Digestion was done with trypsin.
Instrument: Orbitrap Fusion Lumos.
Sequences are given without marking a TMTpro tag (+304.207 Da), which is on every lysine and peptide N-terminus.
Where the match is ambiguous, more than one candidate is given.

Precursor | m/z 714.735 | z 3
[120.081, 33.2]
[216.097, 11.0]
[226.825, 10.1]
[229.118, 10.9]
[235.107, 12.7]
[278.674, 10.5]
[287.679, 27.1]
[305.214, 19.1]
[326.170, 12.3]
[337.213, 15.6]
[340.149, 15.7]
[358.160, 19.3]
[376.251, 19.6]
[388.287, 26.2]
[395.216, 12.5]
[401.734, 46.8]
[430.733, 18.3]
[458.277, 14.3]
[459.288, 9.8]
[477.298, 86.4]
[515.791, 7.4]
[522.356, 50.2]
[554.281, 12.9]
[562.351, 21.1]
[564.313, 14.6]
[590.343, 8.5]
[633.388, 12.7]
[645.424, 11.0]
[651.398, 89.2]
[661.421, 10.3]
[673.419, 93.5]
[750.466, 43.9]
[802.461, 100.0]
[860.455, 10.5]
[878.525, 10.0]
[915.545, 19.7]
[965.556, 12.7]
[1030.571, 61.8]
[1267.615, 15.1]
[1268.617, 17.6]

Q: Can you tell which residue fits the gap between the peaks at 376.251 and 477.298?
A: A gap of 101.047 fits threonine (T), residue mass 101.048.

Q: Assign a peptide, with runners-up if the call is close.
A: ATPVELDFSQVEKA [very high]

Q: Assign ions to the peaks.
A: 802.461 -> b5, 673.419 -> b4, 651.398 -> y3, 477.298 -> b2, 1030.571 -> b7, 522.356 -> y2, 750.466 -> y4, 120.081 -> immonium F, 562.351 -> internal-EK, 915.545 -> b6, 376.251 -> b1, 358.160 -> internal-ELD, 305.214 -> cleaved tag, 340.149 -> internal-ELD-H2O, 554.281 -> internal-PVELD, 235.107 -> internal-FS, 965.556 -> y6, 633.388 -> y3-H2O, 326.170 -> internal-PVE, 645.424 -> a4, 216.097 -> internal-SQ, 229.118 -> internal-VE, 661.421 -> internal-VEK, 878.525 -> y5, 459.288 -> b2-H2O